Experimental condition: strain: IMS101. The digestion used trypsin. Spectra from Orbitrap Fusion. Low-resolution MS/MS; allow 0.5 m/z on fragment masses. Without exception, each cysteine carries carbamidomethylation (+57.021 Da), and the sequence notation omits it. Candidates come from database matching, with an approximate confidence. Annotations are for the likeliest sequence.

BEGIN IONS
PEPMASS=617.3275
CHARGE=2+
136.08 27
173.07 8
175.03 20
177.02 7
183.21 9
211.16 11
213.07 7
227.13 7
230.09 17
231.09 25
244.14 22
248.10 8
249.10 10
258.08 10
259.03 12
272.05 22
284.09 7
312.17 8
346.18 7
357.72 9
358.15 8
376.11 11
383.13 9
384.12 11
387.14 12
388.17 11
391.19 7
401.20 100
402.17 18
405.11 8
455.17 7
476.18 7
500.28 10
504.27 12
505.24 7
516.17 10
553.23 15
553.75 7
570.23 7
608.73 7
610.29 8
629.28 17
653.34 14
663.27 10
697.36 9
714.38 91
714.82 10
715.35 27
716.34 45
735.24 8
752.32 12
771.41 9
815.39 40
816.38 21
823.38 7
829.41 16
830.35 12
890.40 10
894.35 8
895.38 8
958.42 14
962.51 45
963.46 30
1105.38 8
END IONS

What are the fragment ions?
{"175.03": "y1", "504.27": "y4", "714.38": "y6", "357.72": "y6^2", "815.39": "y7", "962.51": "y8", "173.07": "b2", "272.05": "b3", "697.36": "y6-NH3", "401.20": "b4-H2O", "244.14": "a3", "402.17": "b4-H2O iso1", "816.38": "y7 iso1", "963.46": "y8 iso1"}

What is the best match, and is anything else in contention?
- DGVFTPIISER, probability 99%